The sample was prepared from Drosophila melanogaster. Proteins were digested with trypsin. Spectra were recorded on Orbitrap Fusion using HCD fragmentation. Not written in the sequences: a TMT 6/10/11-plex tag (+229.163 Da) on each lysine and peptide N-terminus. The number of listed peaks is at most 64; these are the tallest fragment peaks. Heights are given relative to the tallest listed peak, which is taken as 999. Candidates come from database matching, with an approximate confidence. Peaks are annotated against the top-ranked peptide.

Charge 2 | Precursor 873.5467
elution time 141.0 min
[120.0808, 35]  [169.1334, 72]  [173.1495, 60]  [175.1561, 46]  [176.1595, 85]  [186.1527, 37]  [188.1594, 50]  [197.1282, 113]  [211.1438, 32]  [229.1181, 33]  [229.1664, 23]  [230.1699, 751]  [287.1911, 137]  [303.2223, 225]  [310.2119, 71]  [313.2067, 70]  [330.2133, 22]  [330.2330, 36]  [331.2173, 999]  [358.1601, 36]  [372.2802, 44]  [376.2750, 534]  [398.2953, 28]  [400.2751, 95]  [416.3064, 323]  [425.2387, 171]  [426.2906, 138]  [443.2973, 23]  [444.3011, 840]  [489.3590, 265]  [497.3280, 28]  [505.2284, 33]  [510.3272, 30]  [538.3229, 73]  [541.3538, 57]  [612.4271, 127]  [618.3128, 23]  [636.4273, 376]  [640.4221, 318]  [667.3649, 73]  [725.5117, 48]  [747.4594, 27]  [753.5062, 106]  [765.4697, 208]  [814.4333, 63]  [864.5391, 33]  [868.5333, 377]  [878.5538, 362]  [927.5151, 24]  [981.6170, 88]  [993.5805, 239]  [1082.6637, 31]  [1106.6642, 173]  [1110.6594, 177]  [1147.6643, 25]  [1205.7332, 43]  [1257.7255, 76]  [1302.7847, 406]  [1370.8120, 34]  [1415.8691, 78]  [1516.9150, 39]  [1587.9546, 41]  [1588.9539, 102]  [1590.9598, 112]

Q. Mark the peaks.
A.
376.28  y1 +K
489.36  y2 +L
636.43  y3 +F
765.47  y4 +E
878.55  y5 +L
993.58  y6 +D
1106.66  y7 +I
1205.73  y8 +V
1302.78  y9 +P
1415.87  y10 +L
331.22  b1 +T
444.30  b2 +L
541.35  b3 +P
640.42  b4 +V
753.51  b5 +I
868.53  b6 +D
981.62  b7 +L
1110.66  b8 +E
1257.73  b9 +F
1370.81  b10 +L
747.46  y4-H2O
426.29  b2-H2O
303.22  a1
416.31  a2
612.43  a4
725.51  a5
1082.66  a8
864.54  parent-H2O(2+)
169.13  internal PV-CO
197.13  internal PV
211.14  internal LP
229.12  internal ID
310.21  internal LPV
358.16  internal DLE
425.24  internal PVID
505.23  internal DLEF
538.32  internal PVIDL
667.36  internal PVIDLE
120.08  F immonium
230.17  cleaved tag

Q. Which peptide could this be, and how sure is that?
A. TLPVIDLEFLK - high, 99%

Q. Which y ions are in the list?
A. y1, y2, y3, y4, y5, y6, y7, y8, y9 and y10.